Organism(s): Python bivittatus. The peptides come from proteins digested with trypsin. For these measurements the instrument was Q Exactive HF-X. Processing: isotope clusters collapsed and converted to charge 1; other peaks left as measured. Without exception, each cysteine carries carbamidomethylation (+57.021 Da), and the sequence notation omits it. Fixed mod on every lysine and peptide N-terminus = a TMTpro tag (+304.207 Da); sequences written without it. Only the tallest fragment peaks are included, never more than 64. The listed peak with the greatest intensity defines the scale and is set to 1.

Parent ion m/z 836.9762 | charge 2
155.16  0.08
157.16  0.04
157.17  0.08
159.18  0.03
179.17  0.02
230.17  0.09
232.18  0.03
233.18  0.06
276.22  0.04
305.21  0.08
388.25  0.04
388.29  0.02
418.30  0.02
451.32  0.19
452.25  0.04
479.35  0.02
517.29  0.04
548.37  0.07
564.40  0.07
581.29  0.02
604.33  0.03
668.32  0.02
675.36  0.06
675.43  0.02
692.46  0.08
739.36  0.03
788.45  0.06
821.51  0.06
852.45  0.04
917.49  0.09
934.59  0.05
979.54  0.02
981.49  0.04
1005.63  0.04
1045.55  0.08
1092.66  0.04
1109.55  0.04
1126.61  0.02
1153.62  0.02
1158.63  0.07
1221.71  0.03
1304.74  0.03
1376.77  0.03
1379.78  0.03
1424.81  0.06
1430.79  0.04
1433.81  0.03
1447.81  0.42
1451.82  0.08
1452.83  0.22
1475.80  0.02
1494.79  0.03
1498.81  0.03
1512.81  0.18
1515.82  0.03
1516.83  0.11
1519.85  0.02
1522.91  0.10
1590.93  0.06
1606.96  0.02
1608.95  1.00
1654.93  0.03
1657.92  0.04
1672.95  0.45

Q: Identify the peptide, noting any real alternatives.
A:
#1 M[+15.9949]ESALEQLK (secure)

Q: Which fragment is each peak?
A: intact tag 305.21 | y(1) 451.32 | b(1) 452.25 | b(2)-CH4SO 517.29 | y(2) 564.40 | b(2) 581.29 | b(3)-CH4SO 604.33 | b(3) 668.32 | b(4)-CH4SO 675.36 | y(3)-NH3 675.43 | y(3) 692.46 | b(4) 739.36 | b(5)-CH4SO 788.45 | y(4) 821.51 | b(5) 852.45 | b(6)-CH4SO 917.49 | y(5) 934.59 | b(6) 981.49 | y(6) 1005.63 | b(7)-CH4SO 1045.55 | y(7) 1092.66 | b(7) 1109.55 | b(8)-CH4SO 1158.63 | y(8) 1221.71 | prec 1672.95